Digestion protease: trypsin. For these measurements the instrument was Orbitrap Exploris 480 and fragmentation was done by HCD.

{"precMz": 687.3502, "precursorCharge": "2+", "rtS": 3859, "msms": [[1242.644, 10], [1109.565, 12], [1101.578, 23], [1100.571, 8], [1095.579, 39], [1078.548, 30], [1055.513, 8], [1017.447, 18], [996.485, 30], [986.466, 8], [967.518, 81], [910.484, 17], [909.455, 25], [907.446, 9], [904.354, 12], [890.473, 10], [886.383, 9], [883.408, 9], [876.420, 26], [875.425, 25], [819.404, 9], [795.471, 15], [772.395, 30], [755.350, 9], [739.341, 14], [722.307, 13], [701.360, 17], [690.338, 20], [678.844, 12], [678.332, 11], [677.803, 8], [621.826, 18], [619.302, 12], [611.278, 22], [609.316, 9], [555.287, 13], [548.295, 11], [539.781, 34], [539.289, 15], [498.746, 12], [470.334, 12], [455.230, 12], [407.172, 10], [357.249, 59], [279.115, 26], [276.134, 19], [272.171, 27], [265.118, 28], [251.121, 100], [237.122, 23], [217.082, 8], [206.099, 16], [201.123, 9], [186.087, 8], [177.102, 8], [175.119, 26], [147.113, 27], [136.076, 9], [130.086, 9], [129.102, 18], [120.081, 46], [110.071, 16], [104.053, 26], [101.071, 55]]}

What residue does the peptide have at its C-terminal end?
K = lysine.

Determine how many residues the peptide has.
Number of residues: 12.

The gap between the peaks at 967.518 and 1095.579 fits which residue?
Gap of 128.061 observed, consistent with residue mass 128.059 for glutamine (Q).

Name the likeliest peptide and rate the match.
MFQGDTSHLPLK
Confidence: 0.99
Runners-up: nothing close

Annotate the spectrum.
101.071 imm(Q), 104.053 imm(M), 110.071 imm(H), 120.081 imm(F), 129.102 y(1)-H2O, 130.086 y(1)-NH3, 147.113 y(1), 186.087 int. QG, 217.082 int. DT, 251.121 a(2), 276.134 int. FQ, 279.115 b(2), 357.249 y(3), 407.172 b(3), 470.334 y(4), 539.289 y(10)-H2O(2+), 539.781 y(10)-NH3(2+), 548.295 y(10)(2+), 621.826 y(11)(2+), 795.471 y(7), 904.354 b(8), 967.518 y(9), 1017.447 b(9), 1078.548 y(10)-NH3, 1095.579 y(10), 1242.644 y(11)
Probable second peptide in the scan: IMVHQPSGGFQGQASDIER [z=3] - 175.119 y(1), 609.316 b(5), 619.302 y(5), 690.338 y(6), 875.425 y(8), 907.446 b(9)